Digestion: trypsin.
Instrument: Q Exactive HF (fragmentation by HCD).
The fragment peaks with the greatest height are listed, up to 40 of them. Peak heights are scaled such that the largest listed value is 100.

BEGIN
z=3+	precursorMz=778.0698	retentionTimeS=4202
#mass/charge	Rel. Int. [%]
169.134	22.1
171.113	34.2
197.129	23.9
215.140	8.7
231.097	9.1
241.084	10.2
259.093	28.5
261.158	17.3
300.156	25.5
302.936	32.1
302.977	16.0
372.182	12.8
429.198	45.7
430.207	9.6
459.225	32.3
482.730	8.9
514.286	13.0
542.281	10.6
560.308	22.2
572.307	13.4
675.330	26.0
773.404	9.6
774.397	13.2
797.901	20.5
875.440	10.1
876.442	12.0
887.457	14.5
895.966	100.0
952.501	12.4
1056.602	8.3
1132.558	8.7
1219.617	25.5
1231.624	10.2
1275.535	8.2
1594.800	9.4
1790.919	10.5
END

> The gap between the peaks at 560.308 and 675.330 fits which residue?
The spacing of 115.022 matches asparagine (N) with deamidation, whose residue mass is 115.027.

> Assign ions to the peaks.
261.158  y2
560.308  y5
675.330  y6
774.397  y7
875.440  y8
1219.617  y11
1594.800  y14
797.901  y14++
1790.919  y16
895.966  y16++
952.501  y17++
171.113  b2
300.156  b3
429.198  b4
542.281  b5
372.182  y3-H2O
887.457  y16-NH3++
514.286  a5
169.134  internal-PV-CO
197.129  internal-PV
231.097  internal-EE-CO
241.084  internal-EE-H2O
259.093  internal-EE
459.225  internal-PVFD
572.307  internal-PVFDI

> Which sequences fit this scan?
GLEEIPVFDISEKTVN[Deamidated]GIENK
Confidence: 98%
Lower-ranked matches: none in contention

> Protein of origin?
Telomere-associated protein RIF1 (RIF1, Q5UIP0), residues 2370 to 2390.

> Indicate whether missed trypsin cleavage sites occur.
Missed cleavage count: 1; located after K13.

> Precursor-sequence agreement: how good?
Since the calculated m/z is 778.0688, the error works out to +1.3 ppm.